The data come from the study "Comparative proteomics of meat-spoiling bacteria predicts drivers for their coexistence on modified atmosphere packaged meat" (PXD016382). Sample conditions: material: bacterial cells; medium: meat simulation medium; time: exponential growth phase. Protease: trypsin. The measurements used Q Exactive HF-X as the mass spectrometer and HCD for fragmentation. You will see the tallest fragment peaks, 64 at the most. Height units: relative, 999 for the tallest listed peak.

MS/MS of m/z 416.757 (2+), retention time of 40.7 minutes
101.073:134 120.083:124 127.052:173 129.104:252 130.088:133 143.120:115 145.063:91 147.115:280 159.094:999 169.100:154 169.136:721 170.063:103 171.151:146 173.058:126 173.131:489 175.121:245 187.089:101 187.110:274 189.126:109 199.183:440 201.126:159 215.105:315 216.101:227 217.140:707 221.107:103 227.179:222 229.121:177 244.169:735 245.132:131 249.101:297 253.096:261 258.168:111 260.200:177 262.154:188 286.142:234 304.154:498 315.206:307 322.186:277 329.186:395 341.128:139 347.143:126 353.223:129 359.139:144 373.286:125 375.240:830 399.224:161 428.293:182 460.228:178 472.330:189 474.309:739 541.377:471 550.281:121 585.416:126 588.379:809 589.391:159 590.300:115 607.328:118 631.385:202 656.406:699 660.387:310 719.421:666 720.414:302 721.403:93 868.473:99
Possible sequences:
  IMSQLIK (confident)
Mods: none | Molecular formula: C37H69N9O10S | Calculated monoisotopic mass: 831.4888 Da | Bond coverage: 5 of 6 | Neutral mass: 831.499 Da | Residues whose order the peaks leave open: S3-Q4
Fragment assignments: {"immonium Q": 101.073, "y1-18": 129.104, "y1-17": 130.088, "y1": 147.115, "a2": 217.140, "b2": 245.132, "y2": 260.200, "y3": 373.286, "b4": 460.228, "y5": 588.379, "y6": 719.421}
Probably co-isolated: GDWVISR [z=2] - b2 173.058, y1 175.121, y2 262.154, b3 359.139, y3 375.240, y4 474.309, y5 660.387